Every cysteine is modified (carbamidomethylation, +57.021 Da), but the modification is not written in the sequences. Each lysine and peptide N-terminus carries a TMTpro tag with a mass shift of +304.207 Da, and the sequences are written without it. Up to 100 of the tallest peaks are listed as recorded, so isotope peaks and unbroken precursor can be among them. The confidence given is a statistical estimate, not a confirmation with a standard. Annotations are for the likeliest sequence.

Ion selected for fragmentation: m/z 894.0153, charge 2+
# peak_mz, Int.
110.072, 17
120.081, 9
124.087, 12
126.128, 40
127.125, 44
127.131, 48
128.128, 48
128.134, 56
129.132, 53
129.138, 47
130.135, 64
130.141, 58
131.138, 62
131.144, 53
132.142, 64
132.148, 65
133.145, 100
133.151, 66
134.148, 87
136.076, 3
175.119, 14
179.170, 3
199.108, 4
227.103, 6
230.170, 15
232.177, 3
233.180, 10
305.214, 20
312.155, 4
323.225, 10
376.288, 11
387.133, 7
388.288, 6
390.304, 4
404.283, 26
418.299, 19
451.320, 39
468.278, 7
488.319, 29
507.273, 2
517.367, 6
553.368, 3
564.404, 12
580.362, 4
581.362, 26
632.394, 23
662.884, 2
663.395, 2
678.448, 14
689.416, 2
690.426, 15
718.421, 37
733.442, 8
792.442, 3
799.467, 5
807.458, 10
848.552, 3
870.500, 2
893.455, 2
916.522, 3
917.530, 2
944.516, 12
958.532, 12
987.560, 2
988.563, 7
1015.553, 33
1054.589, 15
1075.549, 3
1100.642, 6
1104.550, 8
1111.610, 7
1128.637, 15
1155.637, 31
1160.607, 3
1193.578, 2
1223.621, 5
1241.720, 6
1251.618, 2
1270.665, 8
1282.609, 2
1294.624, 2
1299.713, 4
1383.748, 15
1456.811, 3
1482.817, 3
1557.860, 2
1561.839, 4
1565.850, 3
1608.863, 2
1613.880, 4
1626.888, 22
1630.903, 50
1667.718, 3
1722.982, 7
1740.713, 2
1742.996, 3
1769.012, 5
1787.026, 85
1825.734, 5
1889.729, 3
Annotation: 175.119 -> y1, 488.319 -> y4, 799.467 -> y7, 870.500 -> y8, 1054.589 -> y10, 1155.637 -> y11, 1270.665 -> y12, 1383.748 -> y13, 404.283 -> b1, 517.367 -> b2, 632.394 -> b3, 733.442 -> b4, 988.563 -> b7, 1299.713 -> b10, 376.288 -> a1, 1787.026 -> parent, 312.155 -> int(PVN[Deamidated]), 305.214 -> intact tag, 126.128 -> tag reporter, 127.125 -> tag reporter, 127.131 -> tag reporter, 128.128 -> tag reporter, 128.134 -> tag reporter, 129.132 -> tag reporter, 129.138 -> tag reporter, 130.135 -> tag reporter, 130.141 -> tag reporter, 131.138 -> tag reporter, 131.144 -> tag reporter, 132.142 -> tag reporter, 132.148 -> tag reporter, 133.145 -> tag reporter, 133.151 -> tag reporter, 134.148 -> tag reporter
ID: VLDTPSAPVN[Deamidated]LTVR
Confidence: 0.98
Modified residues: deamidation on N10
Chemical formula: C73[13C]7H136N18[15N]2O25
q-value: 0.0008
Protein's organism: Python bivittatus

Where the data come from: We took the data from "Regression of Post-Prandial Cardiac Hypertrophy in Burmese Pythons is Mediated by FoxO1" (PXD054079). organism=Python bivittatus. The protease used was trypsin. For these measurements the instrument was Q Exactive HF-X. The peak lists were processed by MaxQuant, which moves fragments of known charge to their 1+ m/z.